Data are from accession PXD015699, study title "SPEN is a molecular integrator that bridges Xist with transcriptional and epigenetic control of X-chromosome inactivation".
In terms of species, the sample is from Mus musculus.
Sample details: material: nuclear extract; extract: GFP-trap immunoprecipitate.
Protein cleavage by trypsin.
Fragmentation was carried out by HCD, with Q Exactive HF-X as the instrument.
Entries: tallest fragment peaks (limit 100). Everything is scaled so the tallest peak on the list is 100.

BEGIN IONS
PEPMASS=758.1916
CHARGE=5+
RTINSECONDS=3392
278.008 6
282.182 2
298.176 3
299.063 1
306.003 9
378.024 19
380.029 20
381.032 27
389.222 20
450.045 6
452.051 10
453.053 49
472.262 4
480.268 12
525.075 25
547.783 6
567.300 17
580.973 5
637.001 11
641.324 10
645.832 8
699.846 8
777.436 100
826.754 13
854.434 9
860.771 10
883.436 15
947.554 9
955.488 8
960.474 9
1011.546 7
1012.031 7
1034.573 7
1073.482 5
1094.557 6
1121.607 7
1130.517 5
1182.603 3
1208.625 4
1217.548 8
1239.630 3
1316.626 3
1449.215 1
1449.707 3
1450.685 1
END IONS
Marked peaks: int(PAL) 282.182; int(SLP) 298.176; y7²⁺ 389.222; y4 480.268; b10²⁺ 547.783; y5 567.300; b16³⁺ 580.973; b18³⁺ 637.001; y7 777.436; b26³⁺ 826.754; y20²⁺ 883.436; b19²⁺ 1011.546; y10 1034.573; b10 1094.557; y11 1121.607; b25²⁺ 1182.603; b26²⁺ 1239.630; b31²⁺ 1449.215; b31²⁺+i 1449.707
Potential peptides:
1) SRESLSLPSHPLEHLGPALGGGGGGNTSSSGLPLSPAHR (prob. 90%)
Modified residues: none
Chemical formula: C161H260N52O54
Calculated mass: 3785.9197 Da
Taxon: Mus musculus
Precursor neutral mass: 3785.922 Da
Order not shown by the fragments: S1-H10, P11-G16, P17-A18, T27-S28, S30-G31, P33-L34, P36-R39